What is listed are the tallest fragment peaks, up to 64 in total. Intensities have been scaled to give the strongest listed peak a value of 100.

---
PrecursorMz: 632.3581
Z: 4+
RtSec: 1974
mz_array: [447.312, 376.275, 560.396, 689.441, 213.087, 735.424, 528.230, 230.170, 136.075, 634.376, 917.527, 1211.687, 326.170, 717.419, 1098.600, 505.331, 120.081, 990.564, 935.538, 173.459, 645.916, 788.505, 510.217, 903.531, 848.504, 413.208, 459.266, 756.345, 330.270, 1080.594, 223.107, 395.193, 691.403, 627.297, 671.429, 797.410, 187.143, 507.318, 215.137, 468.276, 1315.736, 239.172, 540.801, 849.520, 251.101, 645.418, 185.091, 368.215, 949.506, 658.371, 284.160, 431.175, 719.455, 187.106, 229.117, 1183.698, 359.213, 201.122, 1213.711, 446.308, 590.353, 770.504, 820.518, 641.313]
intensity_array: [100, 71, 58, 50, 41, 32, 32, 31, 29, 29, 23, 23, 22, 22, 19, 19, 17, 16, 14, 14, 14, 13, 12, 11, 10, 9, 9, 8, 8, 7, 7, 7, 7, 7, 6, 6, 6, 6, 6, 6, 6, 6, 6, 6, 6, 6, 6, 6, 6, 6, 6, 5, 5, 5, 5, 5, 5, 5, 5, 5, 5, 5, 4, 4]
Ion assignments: y(1) +K(+229.16) (376.28), y(2) +A (447.31), y(3) +L (560.40), y(4) +E (689.44), y(5) +V (788.51), y(6) +D (903.53), y(7) +S (990.56), y(10) +PDL (1315.74), y(10)^2 (658.37), b(2) +K(+229.16)F (505.33), b(3) +E (634.38), b(4) +T (735.42), b(4)^2 (368.22), b(5) +L (848.50), b(6) +S (935.54), b(6)^2 (468.28), b(7) +Y (1098.60), b(8) +L (1211.69), y(4)-H2O (671.43), b(4)-H2O^2 (359.21), b(6)-H2O (917.53), b(6)-H2O^2 (459.27), b(7)-H2O (1080.59), b(7)-H2O^2 (540.80), a(1) (330.27), a(8) (1183.70), int(PD-CO) (185.09), int(TL-CO) (187.14), int(LS) (201.12), int(PD) (213.09), int(TL) (215.14), int(SY-CO) (223.11), int(DL) (229.12), int(SY) (251.10), int(LPD) (326.17), int(DLSD) (431.18), int(PDLSD) (528.23), int(PDLSDV) (627.30), Imm-F (120.08), Imm-Y (136.08), tag ion (230.17)
Call: K(+229.16)FETLSYLPDLSDVELAK(+229.16), probability 95%
Mods: a TMT 6/10/11-plex tag on K1 and a TMT 6/10/11-plex tag on K18
Molecular formula: C111[13C]8H190N22[15N]2O35
Mass error: -0.1 ppm
Bonds covered: 14 of 17
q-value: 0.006
Precursor neutral mass: 2525.403 Da

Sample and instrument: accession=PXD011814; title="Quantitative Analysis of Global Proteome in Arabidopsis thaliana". The material is from Arabidopsis thaliana. Conditions of this sample: material: seedling. Digestion of the proteins employed trypsin. Acquisition details: instrument Q Exactive, fragmentation HCD.